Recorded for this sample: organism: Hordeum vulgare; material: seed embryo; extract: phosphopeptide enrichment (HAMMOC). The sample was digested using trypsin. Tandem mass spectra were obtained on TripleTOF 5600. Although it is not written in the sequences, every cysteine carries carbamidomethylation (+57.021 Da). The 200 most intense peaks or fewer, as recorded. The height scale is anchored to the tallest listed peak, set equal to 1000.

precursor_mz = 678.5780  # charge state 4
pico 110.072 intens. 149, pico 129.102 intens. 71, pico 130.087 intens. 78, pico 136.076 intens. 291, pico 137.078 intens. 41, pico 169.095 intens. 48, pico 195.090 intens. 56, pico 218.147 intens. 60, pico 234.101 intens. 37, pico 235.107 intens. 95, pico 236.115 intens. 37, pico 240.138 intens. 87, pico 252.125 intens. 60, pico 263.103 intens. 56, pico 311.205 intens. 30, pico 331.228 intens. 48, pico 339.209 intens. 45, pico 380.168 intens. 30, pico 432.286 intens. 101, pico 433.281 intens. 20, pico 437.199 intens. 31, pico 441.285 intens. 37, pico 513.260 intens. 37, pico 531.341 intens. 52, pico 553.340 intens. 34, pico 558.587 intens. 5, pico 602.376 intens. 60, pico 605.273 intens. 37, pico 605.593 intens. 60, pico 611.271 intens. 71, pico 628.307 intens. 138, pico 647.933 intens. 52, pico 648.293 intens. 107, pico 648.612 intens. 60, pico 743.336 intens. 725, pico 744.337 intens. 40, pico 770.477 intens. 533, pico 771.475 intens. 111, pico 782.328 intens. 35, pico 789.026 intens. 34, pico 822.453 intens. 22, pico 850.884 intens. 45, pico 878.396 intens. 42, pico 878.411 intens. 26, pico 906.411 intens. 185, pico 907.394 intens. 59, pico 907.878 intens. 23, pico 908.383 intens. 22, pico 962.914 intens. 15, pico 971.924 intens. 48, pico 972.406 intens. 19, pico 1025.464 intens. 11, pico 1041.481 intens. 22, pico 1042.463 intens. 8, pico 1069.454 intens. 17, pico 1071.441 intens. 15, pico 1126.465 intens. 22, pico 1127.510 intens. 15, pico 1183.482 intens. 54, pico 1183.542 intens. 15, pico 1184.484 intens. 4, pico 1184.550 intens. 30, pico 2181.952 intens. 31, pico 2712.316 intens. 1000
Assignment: AIRGDDDYYGGHGQGHNQPAAVTLAK
Assignment confidence: confident
Lower-ranked matches: none
Precursor error: -0.7 ppm; Explained intensity: 57%; Bonds covered: 13 of 25; Observed mass: 2710.283 Da; Stretches of unproven order: A1-D6, H12-N17, P19-A20, A25-K26
Annotation: 218.147 y_2, 331.228 y_3, 432.286 y_4, 531.341 y_5, 602.376 y_6, 770.477 y_8, 628.307 b_6, 743.336 b_7, 906.411 b_8, 1069.454 b_9, 1126.465 b_10, 1183.482 b_11, 907.394 b_17²⁺, 647.933 b_18³⁺, 129.102 y_1-H2O, 130.087 y_1-NH3, 2181.952 y_21-NH3, 611.271 b_6-NH3, 962.914 b_18-NH3²⁺, 878.396 a_8, 169.095 int(PA), 110.072 imm. H, 136.076 imm. Y, 137.078 imm. Y+i, 744.337 b_7+i, 771.475 y_8+i, 1184.484 b_11+i